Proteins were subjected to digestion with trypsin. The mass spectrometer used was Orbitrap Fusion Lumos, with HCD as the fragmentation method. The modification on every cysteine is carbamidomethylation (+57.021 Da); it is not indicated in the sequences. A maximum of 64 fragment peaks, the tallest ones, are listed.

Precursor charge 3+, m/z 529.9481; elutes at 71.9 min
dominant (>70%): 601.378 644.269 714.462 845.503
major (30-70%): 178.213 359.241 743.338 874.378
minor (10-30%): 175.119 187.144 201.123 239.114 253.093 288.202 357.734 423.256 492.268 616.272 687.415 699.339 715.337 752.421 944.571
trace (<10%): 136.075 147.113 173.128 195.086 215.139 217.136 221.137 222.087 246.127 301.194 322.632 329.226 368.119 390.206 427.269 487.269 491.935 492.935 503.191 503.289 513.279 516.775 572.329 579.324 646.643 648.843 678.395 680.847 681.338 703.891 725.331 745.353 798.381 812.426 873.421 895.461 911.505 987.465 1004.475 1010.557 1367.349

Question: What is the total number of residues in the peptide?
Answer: It has 12 residues.

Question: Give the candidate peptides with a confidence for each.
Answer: HDDYLVMLK[GG]AIR
Match confidence: 0.99

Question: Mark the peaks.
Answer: 136.075 is Imm-Y; 175.119 is y1; 253.093 is b2; 288.202 is y2; 301.194 is y4(2+); 357.734 is y5(2+); 359.241 is y3; 368.119 is b3; 423.256 is y6(2+); 427.269 is int. LK[GG]A; 487.269 is int. MLK[GG]; 601.378 is y4; 616.272 is a5; 644.269 is b5; 714.462 is y5; 715.337 is a6; 725.331 is b6-H2O; 743.338 is b6; 845.503 is y6; 874.378 is b7; 944.571 is y7; 987.465 is b8

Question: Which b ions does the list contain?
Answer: b2, b3, b5, b6, b7 and b8.

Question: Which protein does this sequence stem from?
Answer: RNA transcription, translation and transport factor protein (RTRAF, Q9Y224), residues 146 to 157.